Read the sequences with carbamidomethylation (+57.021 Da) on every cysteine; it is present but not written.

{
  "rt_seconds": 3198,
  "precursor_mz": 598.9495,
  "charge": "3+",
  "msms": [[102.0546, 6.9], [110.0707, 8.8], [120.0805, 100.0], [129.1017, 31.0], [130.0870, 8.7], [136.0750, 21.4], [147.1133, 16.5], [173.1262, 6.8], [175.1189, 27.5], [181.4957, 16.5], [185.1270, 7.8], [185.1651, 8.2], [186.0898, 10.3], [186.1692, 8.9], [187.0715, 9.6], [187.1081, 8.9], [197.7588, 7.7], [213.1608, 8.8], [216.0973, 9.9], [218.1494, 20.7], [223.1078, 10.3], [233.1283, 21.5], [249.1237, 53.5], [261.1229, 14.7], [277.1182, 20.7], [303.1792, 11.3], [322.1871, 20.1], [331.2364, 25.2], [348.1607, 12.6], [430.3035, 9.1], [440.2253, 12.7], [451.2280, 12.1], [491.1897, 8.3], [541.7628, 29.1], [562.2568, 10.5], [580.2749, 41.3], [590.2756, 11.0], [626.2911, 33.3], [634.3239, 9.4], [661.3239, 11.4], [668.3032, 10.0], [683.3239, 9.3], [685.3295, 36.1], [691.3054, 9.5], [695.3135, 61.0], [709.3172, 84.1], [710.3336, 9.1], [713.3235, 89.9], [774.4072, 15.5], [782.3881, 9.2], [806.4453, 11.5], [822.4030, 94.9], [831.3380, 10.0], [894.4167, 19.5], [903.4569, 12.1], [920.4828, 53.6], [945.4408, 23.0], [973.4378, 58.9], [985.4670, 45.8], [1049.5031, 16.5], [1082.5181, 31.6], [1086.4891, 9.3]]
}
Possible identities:
1. RGPEEGSPYLEEEFR, probability 99%
Mods: none | Molecular formula: C78H115N21O28 | Precursor mass error: +2.6 ppm | Explained intensity: 63% | Bond coverage: 10 of 14 | From protein: SWI2/SNF2 ISWI-like SANT (SANT, S8GK42) | Neutral mass: 1793.827 Da | Residues whose order the peaks leave open: R1-E4, E5-G6
Peaks accounted for: 102.0546 is immonium E | 120.0805 is immonium F | 136.0750 is immonium Y | 175.1189 is y1 | 187.0715 is int. EG | 233.1283 is int. PY-CO | 261.1229 is int. PY | 322.1871 is y2 | 348.1607 is b7-H2O^2 | 440.2253 is b4 | 451.2280 is y3 | 541.7628 is y8^2 | 562.2568 is y4-H2O | 580.2749 is y4 | 626.2911 is b6 | 685.3295 is a7 | 691.3054 is y5-H2O | 695.3135 is b7-H2O | 709.3172 is y5 | 713.3235 is b7 | 822.4030 is y6 | 945.4408 is a9 | 973.4378 is b9 | 985.4670 is y7 | 1082.5181 is y8
Another precursor seems to contribute: FENNDFVIAK, 2+, precursor 598.80. Ions: 147.1133 is y1 | 218.1494 is y2 | 277.1182 is b2 | 331.2364 is y3 | 430.3035 is y4 | 806.4453 is y7 | 920.4828 is y8

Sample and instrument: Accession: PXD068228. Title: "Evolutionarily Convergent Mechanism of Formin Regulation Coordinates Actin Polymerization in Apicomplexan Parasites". The sample comes from Toxoplasma gondii ME49. Sample conditions: strain: ME49; extract: in-gel tryptic digest. Digestion: trypsin. Instrument: Orbitrap Eclipse.